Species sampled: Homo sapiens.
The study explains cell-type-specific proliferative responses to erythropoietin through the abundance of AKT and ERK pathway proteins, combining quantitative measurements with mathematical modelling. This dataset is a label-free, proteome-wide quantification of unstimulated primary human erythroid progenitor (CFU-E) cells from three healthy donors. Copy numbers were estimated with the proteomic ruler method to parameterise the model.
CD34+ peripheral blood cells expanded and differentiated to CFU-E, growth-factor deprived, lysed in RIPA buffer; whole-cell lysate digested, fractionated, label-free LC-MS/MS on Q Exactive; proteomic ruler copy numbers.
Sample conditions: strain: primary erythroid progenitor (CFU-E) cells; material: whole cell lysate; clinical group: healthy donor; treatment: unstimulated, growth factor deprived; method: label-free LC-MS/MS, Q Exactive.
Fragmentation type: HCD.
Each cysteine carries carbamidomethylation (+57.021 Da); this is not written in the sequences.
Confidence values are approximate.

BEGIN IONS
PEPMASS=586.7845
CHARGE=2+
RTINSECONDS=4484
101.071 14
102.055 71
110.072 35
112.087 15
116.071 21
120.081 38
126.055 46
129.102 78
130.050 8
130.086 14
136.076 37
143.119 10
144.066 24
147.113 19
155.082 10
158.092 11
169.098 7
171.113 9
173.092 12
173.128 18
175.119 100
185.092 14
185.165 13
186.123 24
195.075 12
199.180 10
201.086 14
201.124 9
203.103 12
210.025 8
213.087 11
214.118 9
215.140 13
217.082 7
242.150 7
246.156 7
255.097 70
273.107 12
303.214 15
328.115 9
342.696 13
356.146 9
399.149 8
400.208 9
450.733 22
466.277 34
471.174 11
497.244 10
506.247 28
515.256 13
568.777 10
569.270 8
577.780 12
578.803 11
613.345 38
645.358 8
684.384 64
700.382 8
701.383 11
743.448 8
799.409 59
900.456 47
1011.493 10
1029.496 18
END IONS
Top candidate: (+42.01)-TETDAFYKR
ID confidence: 99%
Chemical formula: C52H77N13O18
Monoisotopic mass: 1171.5510 Da
Mass error: +3.0 ppm
Share of listed intensity explained: 60%
Protein's organism: Homo sapiens
Neutral mass: 1171.554 Da
Peaks accounted for:
102.055,imm(E)
112.087,imm(R-NH3)
116.071,a1
120.081,imm(F)
136.076,imm(Y)
144.066,b1
158.092,y1-NH3
175.119,y1
217.082,int TD
255.097,b2-H2O
273.107,b2
303.214,y2
342.696,y5^2
356.146,b3-H2O
400.208,y6^2
450.733,y7^2
466.277,y3
471.174,b4-H2O
506.247,y8-H2O^2
515.256,y8^2
577.780,prec-H2O^2
613.345,y4
684.384,y5
799.409,y6
900.456,y7
1011.493,y8-H2O
1029.496,y8